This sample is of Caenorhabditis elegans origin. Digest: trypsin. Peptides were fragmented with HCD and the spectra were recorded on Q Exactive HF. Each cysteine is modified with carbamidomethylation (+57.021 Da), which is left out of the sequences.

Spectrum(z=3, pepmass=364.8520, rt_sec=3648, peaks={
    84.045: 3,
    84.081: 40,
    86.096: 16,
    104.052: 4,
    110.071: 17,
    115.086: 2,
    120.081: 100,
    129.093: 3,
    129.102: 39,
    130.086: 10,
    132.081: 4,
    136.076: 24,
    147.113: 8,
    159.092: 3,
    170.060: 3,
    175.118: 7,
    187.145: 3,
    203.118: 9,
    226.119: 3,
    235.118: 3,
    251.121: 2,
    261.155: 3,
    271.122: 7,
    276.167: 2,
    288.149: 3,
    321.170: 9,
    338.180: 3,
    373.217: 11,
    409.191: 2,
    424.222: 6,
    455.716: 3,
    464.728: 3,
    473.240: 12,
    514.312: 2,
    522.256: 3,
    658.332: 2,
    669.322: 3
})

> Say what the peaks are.
147.113,y1
261.155,y2
424.222,y3
658.332,y5
473.240,y7²⁺
669.322,b5
129.102,y1-H2O
130.086,y1-NH3
464.728,y7-NH3²⁺
251.121,a2
235.118,PH internal
288.149,MR internal
522.256,MRPH internal
84.081,immonium K-NH3
104.052,immonium M
110.071,immonium H
120.081,immonium F
136.076,immonium Y

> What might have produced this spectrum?
  FMRPHYNK, probability 0.99

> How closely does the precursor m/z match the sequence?
Calculation gives m/z 364.8518, hence an error of +0.6 ppm.

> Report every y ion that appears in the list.
y1, y2, y3, y5 and y7.